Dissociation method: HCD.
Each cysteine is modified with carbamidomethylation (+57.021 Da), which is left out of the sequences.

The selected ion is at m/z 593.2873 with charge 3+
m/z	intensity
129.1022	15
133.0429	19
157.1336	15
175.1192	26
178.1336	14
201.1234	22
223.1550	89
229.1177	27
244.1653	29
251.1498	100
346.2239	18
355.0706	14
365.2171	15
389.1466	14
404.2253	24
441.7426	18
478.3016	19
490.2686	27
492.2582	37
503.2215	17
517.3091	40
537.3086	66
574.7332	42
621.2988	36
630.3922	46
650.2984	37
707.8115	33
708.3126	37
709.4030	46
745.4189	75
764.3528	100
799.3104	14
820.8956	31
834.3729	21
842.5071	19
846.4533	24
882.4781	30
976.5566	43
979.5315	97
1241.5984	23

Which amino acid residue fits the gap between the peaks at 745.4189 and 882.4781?
Subtraction gives 137.0592, which matches the residue mass of histidine (H) (137.0589).

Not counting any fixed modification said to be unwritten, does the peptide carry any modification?
None.

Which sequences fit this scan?
HLLDCCPHDILAGTR (confidence 99%)

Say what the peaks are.
y1+	175.12
y4+	404.23
y5+	517.31
y6+	630.39
y7+	745.42
y8+	882.48
y8++	441.74
y9+	979.53
y9++	490.27
y11++	650.30
y12++	707.81
y13++	764.35
y14++	820.90
b2+	251.15
b9++	574.73
b3-H2O+	346.22
a2+	223.16
int(LD-CO)	201.12
int(LD)	229.12
int(LDC)	389.15
imm C(cam)	133.04
y12++ M+1	708.31

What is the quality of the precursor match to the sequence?
The m/z should be 593.2873 in theory, so the error is +0.1 ppm.